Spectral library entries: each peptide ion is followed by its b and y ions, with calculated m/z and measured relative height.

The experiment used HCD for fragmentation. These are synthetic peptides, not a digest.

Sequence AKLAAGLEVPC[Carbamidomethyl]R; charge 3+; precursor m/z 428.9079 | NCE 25
432.2024	100 "y3"
754.4457	40 "b8"
216.6048	25 "y3++"
531.2708	19 "y4"
660.3134	15 "y5"
625.4032	13 "b7"
512.3191	13 "b6"
266.1390	6 "y4++"
377.7265	4 "b8++"
175.1190	4 "y1"
335.1496	4 "y2"
853.5142	3 "b9"
455.2976	2 "b5"
384.2605	2 "b4"
200.1394	2 "b2"
313.2052	1 "b7++"

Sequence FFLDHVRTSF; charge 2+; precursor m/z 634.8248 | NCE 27
974.5054	100 "y8"
561.2905	87 "y9++"
861.4213	81 "y7"
487.7563	70 "y8++"
295.1441	69 "b2"
746.3944	61 "y6"
609.3355	35 "y5"
510.2671	32 "y4"
552.2853	30 "b9++"
166.0863	21 "y1"
373.7008	20 "y6++"
431.2143	18 "y7++"
660.3140	14 "b5"
1121.5739	13 "y9"
759.3824	12 "b6"
523.2551	9 "b4"
458.2454	9 "b7++"
508.7693	8 "b8++"
915.4835	7 "b7"
253.1183	7 "y2"
408.2282	6 "b3"
354.1660	2 "y3"

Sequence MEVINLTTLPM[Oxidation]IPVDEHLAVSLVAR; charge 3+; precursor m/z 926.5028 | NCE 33
261.0904	100 "b2"
1405.7798	75 "y13"
360.1588	71 "b3"
881.9797	55 "y16++"
703.3936	37 "y13++"
715.4461	19 "y7"
545.3406	16 "y5"
828.5302	13 "y8"
1094.6317	13 "y10"
759.9355	11 "y14++"
965.5891	11 "y9"
700.3698	11 "b6"
175.1190	10 "y1"
1209.6586	10 "y11"
1209.6749	10 "y22++"
587.2858	10 "b5"
473.2428	8 "b4"
938.5217	8 "y17++"
1762.9520	8 "y16"
644.4090	7 "y6"
1518.8639	6 "y14"
246.1561	6 "y2"
605.3329	5 "y11++"
1039.5693	4 "y19++"
801.4175	3 "b7"
1308.7271	3 "y12"
358.2267	3 "y7++"
833.4532	3 "y15++"
458.3085	2 "y4"
345.2245	2 "y3"

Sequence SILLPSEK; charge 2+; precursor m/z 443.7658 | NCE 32
460.2402	100 "y4"
686.4083	48 "y6"
201.1234	30 "b2"
573.3243	21 "y5"
314.2074	9 "b3"
363.1874	9 "y3"
276.1554	7 "y2"
147.1128	4 "y1"
230.6237	1 "y4++"

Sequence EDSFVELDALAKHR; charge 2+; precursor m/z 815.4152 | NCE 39
695.4311	100 "y6"
1052.5847	82 "y9"
175.1190	71 "y1"
923.5421	56 "y8"
810.4581	55 "y7"
245.0768	49 "b2"
332.1089	47 "b3"
1151.6531	41 "y10"
511.3099	35 "y4"
312.1779	33 "y2"
440.2728	23 "y3"
624.3940	22 "y5"
479.1772	8 "b4"
1298.7216	6 "y11"
578.2457	4 "b5"
1385.7535	3 "y12"
405.7327	2 "y7++"
526.7960	2 "y9++"
576.3302	2 "y10++"
462.2747	2 "y8++"

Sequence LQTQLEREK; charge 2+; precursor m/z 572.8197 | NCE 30
903.4894	100 "y7"
242.1499	46 "b2"
516.2776	20 "y8++"
452.2484	20 "y7++"
674.3832	20 "y5"
802.4418	19 "y6"
147.1128	16 "y1"
561.2991	13 "y4"
432.2565	10 "y3"
343.1976	8 "b3"
1031.5480	5 "y8"
471.2562	3 "b4"
869.4839	2 "b7"
276.1554	1 "y2"
499.7669	1 "b8++"

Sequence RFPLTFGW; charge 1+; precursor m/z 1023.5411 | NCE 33
304.1768	100 "b2"
720.3715	95 "y6"
867.4399	49 "y7"
819.4512	39 "b7"
262.1186	30 "y2"
615.3613	27 "b5"
762.4297	24 "b6"
510.2347	22 "y4"
514.3137	22 "b4"
409.1870	15 "y3"
205.0972	15 "y1"

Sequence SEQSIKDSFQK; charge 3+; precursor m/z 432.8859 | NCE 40
147.1128	100 "y1"
624.2988	81 "y5"
217.0819	61 "b2"
752.3937	50 "y6"
509.2718	44 "y4"
275.1714	27 "y2"
422.2398	18 "y3"
376.7005	16 "y6++"
788.3785	15 "b7"
952.5098	14 "y8"
476.7585	12 "y8++"
255.1396	9 "y4++"
865.4778	9 "y7"
345.1405	9 "b3"

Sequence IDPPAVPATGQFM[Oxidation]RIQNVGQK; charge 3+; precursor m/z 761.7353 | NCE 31
845.9383	100 "y15++"
979.5175	41 "y18++"
895.4725	14 "y16++"
761.8934	13 "y13++"
1028.0438	10 "y19++"
930.9911	10 "y17++"
332.1928	9 "y3"
593.3293	8 "b6"
147.1128	7 "y1"
229.1183	6 "b2"
797.4119	3 "y14++"
431.2613	3 "y4"
545.2953	2 "y9++"
545.3042	2 "y5"
1690.8694	2 "y15"
673.3628	2 "y6"
862.4669	2 "b9"

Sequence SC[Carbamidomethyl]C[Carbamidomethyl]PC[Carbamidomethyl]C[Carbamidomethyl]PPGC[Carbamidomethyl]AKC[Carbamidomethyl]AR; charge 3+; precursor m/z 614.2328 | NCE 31
717.2989	100 "y12++"
508.7419	99 "y9++"
1016.4764	94 "y9"
248.0699	51 "b2"
605.3188	41 "y5"
919.4236	35 "y8"
1176.5071	33 "y10"
668.7725	31 "y11++"
460.2155	28 "y8++"
797.3142	28 "y13++"
408.1006	19 "b3"
588.7572	19 "y10++"
175.1190	13 "y1"
822.3709	9 "y7"

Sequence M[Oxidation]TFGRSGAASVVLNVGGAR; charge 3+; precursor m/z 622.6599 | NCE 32
686.3944	100 "y7"
573.3104	98 "y6"
785.4628	81 "y8"
360.1990	47 "y4"
1081.5095	38 "b11"
491.7242	35 "b10++"
982.4411	28 "b10"
459.2674	26 "y5"
175.1190	26 "y1"
809.4446	17 "y17++"
1180.5779	16 "b12"
448.2082	16 "b9++"
895.4091	14 "b9"
824.3719	12 "b8"
884.5312	12 "y9"
412.6896	11 "b8++"
249.0903	11 "b2"
846.4303	9 "b18++"
541.2584	8 "b11++"
735.9104	7 "y16++"
303.1775	5 "y3"
971.5632	5 "y10"
590.7926	4 "b12++"
704.3561	4 "b14++"
377.1711	3 "b7++"
647.3347	3 "b13++"
396.1588	3 "b3"
246.1561	2 "y2"

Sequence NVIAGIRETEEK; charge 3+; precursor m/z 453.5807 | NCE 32
516.7697	100 "y9++"
573.3117	94 "y10++"
481.2511	36 "y8++"
147.1128	27 "y1"
214.1186	23 "b2"
276.1554	22 "y2"
1032.5320	16 "y9"
961.4949	15 "y8"
622.8459	6 "y11++"
452.7404	5 "y7++"
327.2027	3 "b3"
791.3893	3 "y6"
506.2457	3 "y4"
635.2883	2 "y5"
396.1983	2 "y6++"
405.1980	1 "y3"

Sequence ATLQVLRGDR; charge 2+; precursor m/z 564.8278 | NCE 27
175.1190	100 "y1"
954.5367	88 "b9"
347.1674	14 "y3"
478.7854	11 "y8++"
173.0921	9 "b2"
782.4883	9 "b7"
414.2347	9 "b4"
513.3031	6 "b5"
529.3093	5 "y9++"
422.2434	5 "y7++"
358.2141	4 "y6++"
715.4210	3 "y6"
286.1761	2 "b3"
290.1459	2 "y2"

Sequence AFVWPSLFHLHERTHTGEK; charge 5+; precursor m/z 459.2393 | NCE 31
596.9762	100 "y15+++"
846.4343	82 "y14++"
147.1128	75 "y1"
746.3762	69 "y12++"
564.6252	69 "y14+++"
219.1128	67 "b2"
672.8420	67 "y11++"
604.3126	51 "y10++"
547.7705	35 "y9++"
802.9182	35 "y13++"
448.8971	32 "y11+++"
497.9199	27 "y12+++"
535.6146	25 "y13+++"
434.2245	25 "y4"
1094.5337	12 "y9"
333.1768	11 "y3"
318.1812	9 "b3"
479.2411	8 "y8++"